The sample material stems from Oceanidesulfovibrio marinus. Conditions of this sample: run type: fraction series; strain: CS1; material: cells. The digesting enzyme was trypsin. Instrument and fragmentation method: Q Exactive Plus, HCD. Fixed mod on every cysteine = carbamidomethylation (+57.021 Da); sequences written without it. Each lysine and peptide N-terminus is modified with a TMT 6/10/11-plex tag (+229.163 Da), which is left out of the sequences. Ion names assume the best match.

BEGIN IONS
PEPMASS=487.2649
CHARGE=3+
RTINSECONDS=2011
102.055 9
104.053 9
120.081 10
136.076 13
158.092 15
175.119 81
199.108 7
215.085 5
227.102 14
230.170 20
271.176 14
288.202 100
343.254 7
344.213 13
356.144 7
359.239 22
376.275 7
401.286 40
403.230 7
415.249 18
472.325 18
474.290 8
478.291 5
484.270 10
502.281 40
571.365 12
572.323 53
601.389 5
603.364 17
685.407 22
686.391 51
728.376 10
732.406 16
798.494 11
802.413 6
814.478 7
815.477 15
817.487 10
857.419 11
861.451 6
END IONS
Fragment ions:
| m/z | ion |
|---|---|
| 175.119 | y1 +R |
| 288.202 | y2 +I |
| 359.239 | y3 +A |
| 472.325 | y4 +I |
| 603.364 | y5 +M |
| 732.406 | y6 +E |
| 861.451 | y7 +E |
| 344.213 | b1 +N |
| 415.249 | b2 +A |
| 502.281 | b3 +S |
| 728.376 | b5 +PE |
| 857.419 | b6 +E |
| 158.092 | y1-17 |
| 271.176 | y2-17 |
| 484.270 | b3-18 |
| 474.290 | a3 |
| 199.108 | int(PE-28) |
| 227.102 | int(PE) |
| 356.144 | int(PEE) |
| 102.055 | E immonium |
| 104.053 | M immonium |
| 230.170 | tag ion |
Ranked matches:
1. NASPEEMIAIR | near certain, 99%
Modified residues: only the fixed ones | Formula: C59[13C]4H107N16[15N]O20S | Share of listed intensity explained: 62% | Cleavages seen: 10 of 10 | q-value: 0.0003 | Precursor neutral mass: 1458.773 Da | Stretches of unproven order: none